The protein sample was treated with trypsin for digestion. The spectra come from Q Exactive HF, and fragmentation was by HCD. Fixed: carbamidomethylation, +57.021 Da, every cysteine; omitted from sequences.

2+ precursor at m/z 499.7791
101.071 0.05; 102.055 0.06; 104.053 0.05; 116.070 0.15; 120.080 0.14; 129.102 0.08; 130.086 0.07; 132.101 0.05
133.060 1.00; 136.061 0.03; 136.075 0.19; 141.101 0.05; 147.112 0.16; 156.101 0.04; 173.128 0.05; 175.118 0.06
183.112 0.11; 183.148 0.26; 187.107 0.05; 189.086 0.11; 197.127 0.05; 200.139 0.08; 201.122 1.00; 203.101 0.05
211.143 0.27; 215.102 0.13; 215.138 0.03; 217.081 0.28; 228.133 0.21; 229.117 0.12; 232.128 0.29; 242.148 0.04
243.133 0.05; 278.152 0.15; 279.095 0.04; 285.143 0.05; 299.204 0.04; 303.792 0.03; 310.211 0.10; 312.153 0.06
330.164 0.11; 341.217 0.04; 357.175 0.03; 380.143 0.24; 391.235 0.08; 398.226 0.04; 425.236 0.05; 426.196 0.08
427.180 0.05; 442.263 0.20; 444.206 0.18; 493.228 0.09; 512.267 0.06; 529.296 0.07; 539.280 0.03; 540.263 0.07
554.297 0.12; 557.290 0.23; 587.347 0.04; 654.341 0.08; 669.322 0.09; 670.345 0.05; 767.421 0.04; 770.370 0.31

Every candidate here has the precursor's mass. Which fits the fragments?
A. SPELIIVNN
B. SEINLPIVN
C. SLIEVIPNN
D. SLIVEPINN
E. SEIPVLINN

B (SEINLPIVN).

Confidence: very high, 99%
Fragment matches: 133.060 -> y1; 232.128 -> y2; 217.081 -> b2; 557.290 -> b5; 442.263 -> y4; 444.206 -> b4; 215.102 -> y2-NH3; 330.164 -> b3; 189.086 -> a2; 310.211 -> int(PIV); 654.341 -> b6; 426.196 -> b4-H2O; 529.296 -> a5; 540.263 -> b5-NH3; 102.055 -> immonium E; 312.153 -> b3-H2O; 427.180 -> b4-NH3; 425.236 -> y4-NH3; 767.421 -> b7; 341.217 -> int(INL); 539.280 -> b5-H2O; 357.175 -> int(EIN)